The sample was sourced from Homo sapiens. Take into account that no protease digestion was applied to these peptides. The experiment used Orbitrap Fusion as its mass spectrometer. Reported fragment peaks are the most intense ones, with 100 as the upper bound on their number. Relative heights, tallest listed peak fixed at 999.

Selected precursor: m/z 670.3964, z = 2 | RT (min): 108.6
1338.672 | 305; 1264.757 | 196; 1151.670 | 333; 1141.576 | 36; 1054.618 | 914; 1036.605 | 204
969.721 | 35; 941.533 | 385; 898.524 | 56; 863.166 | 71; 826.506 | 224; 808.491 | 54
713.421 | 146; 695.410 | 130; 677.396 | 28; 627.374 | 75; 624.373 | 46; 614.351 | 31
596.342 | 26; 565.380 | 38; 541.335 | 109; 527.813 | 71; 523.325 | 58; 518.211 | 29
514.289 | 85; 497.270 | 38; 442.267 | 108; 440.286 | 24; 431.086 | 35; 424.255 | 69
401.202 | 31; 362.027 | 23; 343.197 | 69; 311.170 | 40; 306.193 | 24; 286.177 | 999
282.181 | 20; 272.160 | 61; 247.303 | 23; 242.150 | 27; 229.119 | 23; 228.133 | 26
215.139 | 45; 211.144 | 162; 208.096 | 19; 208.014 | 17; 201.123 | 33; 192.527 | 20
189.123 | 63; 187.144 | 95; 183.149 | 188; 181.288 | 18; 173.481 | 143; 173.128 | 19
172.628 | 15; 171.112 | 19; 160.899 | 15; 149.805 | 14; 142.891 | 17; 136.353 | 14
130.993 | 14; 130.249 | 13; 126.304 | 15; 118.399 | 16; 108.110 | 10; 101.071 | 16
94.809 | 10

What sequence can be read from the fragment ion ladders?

For the precursor at m/z 670.3964 in charge state 2+, the neutral mass is 1338.778 Da.

y ladder from the C-terminus, baseline water + proton = 19.018:
y2 189.123: +170.105 = a gap that could be A + V, or G + L/I
y3 286.177: +97.054 = P
y5 514.289: +228.112 = a gap that could be D + L/I, or E + V, or M + P
y6 627.374: +113.085 = L/I
y? 898.524: +271.150 = a gap, not read here
From the last y ion up to MH+: 441.26 = a gap, not read here

Series: b; read from: N-terminus; start: a proton (1.007):
b2 215.139: +214.132 = a gap that could be L/I + T
b3 272.160: +57.021 = G
b4 343.197: +71.037 = A
b5 442.267: +99.070 = V
b6 541.335: +99.068 = V
b8 713.421: +172.086 = a gap that could be A + T
b9 826.506: +113.085 = L/I
b10 941.533: +115.027 = D
b11 1054.618: +113.085 = L/I
b12 1151.670: +97.052 = P
b13 1264.757: +113.087 = L/I
The gap from the last b ion to the whole peptide (MH+, less water) is 57.02, which corresponds to G

Partial sequence: <gap 214.132>GAVV<gap 172.086>LDLPLG. Any L could be I.

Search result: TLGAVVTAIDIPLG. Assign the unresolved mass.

214.132: TL, 214.132 by calculation
172.086: TA, 172.085 by calculation
The peptide's calculated mass is 1338.776 Da.

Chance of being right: 0.99
Assignments: y2-H2O (171.11), int VT-CO (173.13), int IP-CO (183.15), a2 (187.14), y2 (189.12), int VT (201.12), int IP (211.14), b2 (215.14), int GAV (228.13), int ID (229.12), int LGA (242.15), b3 (272.16), y3 (286.18), b4 (343.20), int TAID (401.20), b5-H2O (424.26), b5 (442.27), y5 (514.29), b6-H2O (523.33), b6 (541.34), b7-H2O (624.37), y6 (627.37), b8-H2O (695.41), b8 (713.42), b9-H2O (808.49), b9 (826.51), y9 (898.52), b10 (941.53), b11-H2O (1036.61), b11 (1054.62), b12 (1151.67), b13 (1264.76)